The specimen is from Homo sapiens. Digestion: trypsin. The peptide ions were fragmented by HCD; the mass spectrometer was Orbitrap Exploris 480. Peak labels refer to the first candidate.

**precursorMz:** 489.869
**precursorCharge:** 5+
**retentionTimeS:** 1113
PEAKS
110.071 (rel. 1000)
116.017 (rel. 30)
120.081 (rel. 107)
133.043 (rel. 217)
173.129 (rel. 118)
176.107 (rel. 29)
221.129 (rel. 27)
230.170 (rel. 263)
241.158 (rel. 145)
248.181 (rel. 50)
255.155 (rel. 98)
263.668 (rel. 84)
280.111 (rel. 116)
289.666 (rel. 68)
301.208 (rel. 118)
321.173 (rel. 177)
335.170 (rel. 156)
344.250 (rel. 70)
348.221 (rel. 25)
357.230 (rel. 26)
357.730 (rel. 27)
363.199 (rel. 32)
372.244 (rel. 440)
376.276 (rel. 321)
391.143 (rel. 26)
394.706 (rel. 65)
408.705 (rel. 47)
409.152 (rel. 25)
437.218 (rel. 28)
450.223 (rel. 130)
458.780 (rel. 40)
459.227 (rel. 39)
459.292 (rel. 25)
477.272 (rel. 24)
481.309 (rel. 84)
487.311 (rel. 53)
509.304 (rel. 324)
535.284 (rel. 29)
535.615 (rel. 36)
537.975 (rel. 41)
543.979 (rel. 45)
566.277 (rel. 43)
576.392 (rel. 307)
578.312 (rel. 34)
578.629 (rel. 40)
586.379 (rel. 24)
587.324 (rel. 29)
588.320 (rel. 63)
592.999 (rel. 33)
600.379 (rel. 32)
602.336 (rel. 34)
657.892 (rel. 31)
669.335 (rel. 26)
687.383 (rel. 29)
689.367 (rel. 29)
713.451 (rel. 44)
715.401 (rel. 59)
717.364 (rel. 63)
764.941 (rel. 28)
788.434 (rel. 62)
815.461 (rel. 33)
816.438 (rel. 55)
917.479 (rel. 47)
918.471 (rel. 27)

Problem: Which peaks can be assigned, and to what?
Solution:
- 376.276: y1 +K[+229.1629]
- 576.392: y3 +SI
- 713.451: y4 +H
- 357.230: y4(2+)
- 600.379: y6(2+) +K[+229.1629]E
- 657.892: y7(2+) +D
- 715.401: y8(2+) +D
- 477.272: y8(3+)
- 764.941: y9(2+) +V
- 815.461: y10(2+) +T
- 543.979: y10(3+)
- 592.999: y11(3+) +F
- 301.208: b1 +[+229.1629]-A
- 372.244: b2 +A
- 509.304: b3 +H
- 255.155: b3(2+)
- 669.335: b4 +C[+57.0215]
- 335.170: b4(2+)
- 408.705: b5(2+) +F
- 459.227: b6(2+) +T
- 566.277: b8(2+) +VD
- 535.284: b10(3+) +DK[+229.1629]
- 348.221: y4-H2O(2+)
- 450.223: b6-H2O(2+)
- 344.250: a2
- 481.309: a3
- 391.143: int. C[+57.0215]FT-H2O
- 409.152: int. C[+57.0215]FT
- 487.311: int. K[+229.1629]E
- 588.320: int. DDK[+229.1629]
- 602.336: int. DK[+229.1629]E
- 687.383: int. VDDK[+229.1629]
- 717.364: int. DDK[+229.1629]E
- 110.071: immonium H
- 120.081: immonium F
- 133.043: immonium C(cam)
- 230.170: cleaved tag
- 535.615: b10(3+) isotope

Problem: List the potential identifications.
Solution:
* [+229.1629]-AAHC[+57.0215]FTVDDK[+229.1629]EHSIK[+229.1629] (confidence 0.99)

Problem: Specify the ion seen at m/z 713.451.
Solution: m/z 713.451 represents y4, namely the last 4 residues (HSIK), charge 1+.

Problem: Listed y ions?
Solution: y1, y3, y4, y6, y7, y8, y9, y10 and y11.